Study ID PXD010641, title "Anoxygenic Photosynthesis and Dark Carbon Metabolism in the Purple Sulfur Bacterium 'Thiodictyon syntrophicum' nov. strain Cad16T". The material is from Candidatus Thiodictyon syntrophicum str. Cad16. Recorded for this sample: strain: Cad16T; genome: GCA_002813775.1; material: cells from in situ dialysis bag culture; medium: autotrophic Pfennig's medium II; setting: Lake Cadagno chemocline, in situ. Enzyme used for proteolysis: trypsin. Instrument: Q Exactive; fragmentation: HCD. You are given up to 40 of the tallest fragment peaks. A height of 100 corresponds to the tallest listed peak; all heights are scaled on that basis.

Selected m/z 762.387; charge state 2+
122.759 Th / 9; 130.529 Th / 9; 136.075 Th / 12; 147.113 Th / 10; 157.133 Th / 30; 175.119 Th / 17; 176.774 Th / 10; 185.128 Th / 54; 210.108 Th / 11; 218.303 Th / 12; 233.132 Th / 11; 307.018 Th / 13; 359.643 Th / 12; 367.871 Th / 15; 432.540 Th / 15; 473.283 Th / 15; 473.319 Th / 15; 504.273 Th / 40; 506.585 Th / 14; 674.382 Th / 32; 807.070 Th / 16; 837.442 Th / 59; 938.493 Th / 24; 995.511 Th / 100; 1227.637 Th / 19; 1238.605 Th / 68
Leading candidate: ALTGGEGTYGIELSR (very high, 99%)
Elemental formula: C65H106N18O24 | Explained intensity: 68% | Cleavages seen: 8 of 14 | Source protein: Elongation factor G (fusA, A0A2K8UCW1) | Position in protein: 646-660
Peak identities: 175.119 y1 | 504.273 y4 | 674.382 y6 | 837.442 y7 | 938.493 y8 | 995.511 y9 | 1238.605 y12 | 185.128 b2 | 157.133 a2 | 136.075 immonium Y